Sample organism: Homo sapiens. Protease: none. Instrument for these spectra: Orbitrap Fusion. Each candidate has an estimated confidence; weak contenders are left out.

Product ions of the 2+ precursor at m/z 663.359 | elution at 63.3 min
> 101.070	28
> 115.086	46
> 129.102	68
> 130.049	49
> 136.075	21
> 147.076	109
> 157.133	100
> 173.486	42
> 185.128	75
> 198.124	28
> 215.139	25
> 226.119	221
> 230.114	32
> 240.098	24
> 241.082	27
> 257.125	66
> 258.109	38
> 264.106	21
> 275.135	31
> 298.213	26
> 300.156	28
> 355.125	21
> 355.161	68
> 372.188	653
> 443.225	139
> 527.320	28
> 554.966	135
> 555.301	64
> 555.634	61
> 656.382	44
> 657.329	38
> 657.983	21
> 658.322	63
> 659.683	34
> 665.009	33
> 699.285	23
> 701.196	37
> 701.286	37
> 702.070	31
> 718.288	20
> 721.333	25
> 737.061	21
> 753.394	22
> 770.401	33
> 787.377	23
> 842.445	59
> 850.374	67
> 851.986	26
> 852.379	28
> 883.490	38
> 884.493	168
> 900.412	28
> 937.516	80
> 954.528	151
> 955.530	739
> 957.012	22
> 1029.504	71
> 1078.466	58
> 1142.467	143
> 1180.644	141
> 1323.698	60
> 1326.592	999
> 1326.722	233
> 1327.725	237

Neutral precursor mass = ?
1324.703 Da, calculated as (m/z − 1.00728) × 2.

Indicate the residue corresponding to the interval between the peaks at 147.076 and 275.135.
The spacing comes out at 128.059. That corresponds to glutamine (Q), residue mass 128.059.

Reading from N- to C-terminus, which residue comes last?
Glutamine [Q].

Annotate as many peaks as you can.
147.076 y(1) +Q, 275.135 y(2) +Q, 372.188 y(3) +P, 443.225 y(4) +A, 185.128 b(2) +AL, 298.213 b(3) +I, 527.320 b(5) +TQ, 770.401 b(7) +QD, 883.490 b(8) +L, 954.528 b(9) +A, 130.049 y(1)-NH3, 257.125 y(2)-H2O, 258.109 y(2)-NH3, 355.161 y(3)-NH3, 157.133 a(2), 300.156 int. DLA, 101.070 Q immonium

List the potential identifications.
ALITQQDLAPQQ
Match confidence: confident

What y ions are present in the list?
y1, y2, y3 and y4.

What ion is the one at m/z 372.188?
The ion y(3) accounts for m/z 372.188: the last 3 residues (PQQ), charge 1+.

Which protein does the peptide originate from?
Tumor necrosis factor receptor superfamily member 10B (TNFRSF10B, O14763), residues 54 to 65.

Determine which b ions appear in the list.
b2, b3, b5, b7, b8 and b9.